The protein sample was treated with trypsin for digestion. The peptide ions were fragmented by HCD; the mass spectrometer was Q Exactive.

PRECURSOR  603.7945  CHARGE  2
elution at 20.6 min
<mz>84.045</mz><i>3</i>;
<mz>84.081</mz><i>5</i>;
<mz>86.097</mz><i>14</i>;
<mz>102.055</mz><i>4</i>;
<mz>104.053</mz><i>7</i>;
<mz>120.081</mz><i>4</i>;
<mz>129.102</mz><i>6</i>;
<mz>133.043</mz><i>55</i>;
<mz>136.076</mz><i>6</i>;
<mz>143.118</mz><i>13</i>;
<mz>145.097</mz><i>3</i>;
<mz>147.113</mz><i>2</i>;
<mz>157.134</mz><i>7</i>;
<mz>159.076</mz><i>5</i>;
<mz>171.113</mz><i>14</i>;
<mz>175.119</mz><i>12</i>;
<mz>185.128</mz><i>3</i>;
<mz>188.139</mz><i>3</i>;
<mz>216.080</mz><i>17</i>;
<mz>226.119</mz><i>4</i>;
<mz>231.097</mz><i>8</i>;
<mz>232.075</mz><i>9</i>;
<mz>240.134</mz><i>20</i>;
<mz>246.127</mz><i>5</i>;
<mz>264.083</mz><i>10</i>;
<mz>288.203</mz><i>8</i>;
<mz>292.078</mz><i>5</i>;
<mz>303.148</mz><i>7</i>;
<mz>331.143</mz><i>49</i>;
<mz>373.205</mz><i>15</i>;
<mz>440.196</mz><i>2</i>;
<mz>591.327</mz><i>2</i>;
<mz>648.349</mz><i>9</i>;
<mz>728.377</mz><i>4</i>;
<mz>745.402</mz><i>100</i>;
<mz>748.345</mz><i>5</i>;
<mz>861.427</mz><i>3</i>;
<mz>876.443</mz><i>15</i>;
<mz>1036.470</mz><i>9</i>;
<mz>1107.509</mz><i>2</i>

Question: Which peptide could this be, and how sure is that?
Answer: VAC(+57.02)MPGAMTIR
Posterior probability: 0.99

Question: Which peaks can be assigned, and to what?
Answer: 86.097 -> immonium L/I, 104.053 -> immonium M, 133.043 -> immonium C(cam), 143.118 -> a2, 171.113 -> b2, 175.119 -> y1, 226.119 -> internal PGA, 232.075 -> internal AC(+57.02), 264.083 -> internal C(+57.02)M-CO, 288.203 -> y2, 292.078 -> internal C(+57.02)M, 303.148 -> a3, 331.143 -> b3, 373.205 -> y7²⁺, 591.327 -> y5, 648.349 -> y6, 728.377 -> y7-NH3, 745.402 -> y7, 876.443 -> y8, 1036.470 -> y9, 1107.509 -> y10

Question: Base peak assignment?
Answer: At m/z 745.402 the ion is y7, which denotes the last 7 residues (PGAMTIR), charge 1+.